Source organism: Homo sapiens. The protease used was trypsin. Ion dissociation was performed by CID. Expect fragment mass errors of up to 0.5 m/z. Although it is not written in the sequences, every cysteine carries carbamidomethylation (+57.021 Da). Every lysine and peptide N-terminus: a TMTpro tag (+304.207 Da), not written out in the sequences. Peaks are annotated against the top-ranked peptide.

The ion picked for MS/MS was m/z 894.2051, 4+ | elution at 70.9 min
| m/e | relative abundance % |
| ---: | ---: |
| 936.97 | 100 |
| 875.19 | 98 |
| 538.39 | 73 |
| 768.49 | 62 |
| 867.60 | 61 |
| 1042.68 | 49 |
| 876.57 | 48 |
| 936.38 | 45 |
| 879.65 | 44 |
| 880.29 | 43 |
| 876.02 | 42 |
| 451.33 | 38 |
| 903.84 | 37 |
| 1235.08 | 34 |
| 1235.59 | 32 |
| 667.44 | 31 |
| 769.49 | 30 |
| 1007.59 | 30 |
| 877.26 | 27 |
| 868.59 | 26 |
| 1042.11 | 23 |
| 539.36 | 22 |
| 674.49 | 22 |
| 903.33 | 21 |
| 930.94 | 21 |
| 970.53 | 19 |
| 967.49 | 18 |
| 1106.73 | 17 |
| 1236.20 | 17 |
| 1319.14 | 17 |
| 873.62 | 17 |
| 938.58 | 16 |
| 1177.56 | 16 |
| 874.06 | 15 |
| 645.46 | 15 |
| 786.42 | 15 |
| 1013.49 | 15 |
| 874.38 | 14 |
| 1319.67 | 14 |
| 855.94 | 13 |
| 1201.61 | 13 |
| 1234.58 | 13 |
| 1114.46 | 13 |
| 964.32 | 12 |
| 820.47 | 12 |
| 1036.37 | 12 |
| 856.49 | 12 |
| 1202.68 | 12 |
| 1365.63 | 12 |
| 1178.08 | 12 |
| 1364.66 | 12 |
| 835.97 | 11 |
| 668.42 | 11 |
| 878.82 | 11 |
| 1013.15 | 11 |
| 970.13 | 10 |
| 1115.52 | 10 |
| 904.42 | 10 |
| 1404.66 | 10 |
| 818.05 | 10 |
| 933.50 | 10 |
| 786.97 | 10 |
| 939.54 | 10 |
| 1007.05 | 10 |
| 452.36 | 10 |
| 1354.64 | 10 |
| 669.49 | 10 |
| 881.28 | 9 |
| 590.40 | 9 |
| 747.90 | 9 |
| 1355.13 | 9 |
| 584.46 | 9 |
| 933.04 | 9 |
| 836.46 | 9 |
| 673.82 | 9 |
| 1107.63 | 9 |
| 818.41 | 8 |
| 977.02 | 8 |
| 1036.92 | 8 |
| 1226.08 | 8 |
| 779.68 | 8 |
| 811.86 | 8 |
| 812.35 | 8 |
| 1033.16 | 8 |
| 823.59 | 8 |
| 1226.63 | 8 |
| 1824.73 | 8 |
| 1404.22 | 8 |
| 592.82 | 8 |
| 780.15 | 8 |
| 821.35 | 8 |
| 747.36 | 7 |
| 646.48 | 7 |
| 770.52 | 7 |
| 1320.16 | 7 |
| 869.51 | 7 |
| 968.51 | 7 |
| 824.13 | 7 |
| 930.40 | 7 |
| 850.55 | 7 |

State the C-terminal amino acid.
Lysine (K)

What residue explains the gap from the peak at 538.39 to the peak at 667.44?
Delta = 129.05; match: glutamate (E) (residue mass 129.04).

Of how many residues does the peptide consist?
The peptide is 24 residues long.

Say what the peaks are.
451.33 y1; 538.39 y2; 667.44 y3; 768.49 y4; 867.60 y5; 938.58 y6; 1106.73 y8; 933.04 y12++; 590.40 b3; 820.47 b5; 967.49 b6; 1114.46 b7; 1201.61 b8; 1364.66 b9; 747.36 b10++; 1235.08 b16++; 1319.14 b18++; 850.55 y5-NH3; 452.36 y1 13C; 539.36 y2 13C; 668.42 y3 13C; 769.49 y4 13C; 821.35 b5 13C; 868.59 y5 13C; 968.51 b6 13C; 1107.63 y8 13C; 1115.52 b7 13C; 1202.68 b8 13C; 1365.63 b9 13C

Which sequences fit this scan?
1. GEVTEM(+15.99)FSYEESNPKDPAAVTESK: very high

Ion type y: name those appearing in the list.
y1, y2, y3, y4, y5, y6, y8 and y12.

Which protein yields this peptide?
Signal peptide peptidase (HM13, Q8TCT9), residues 338 to 361.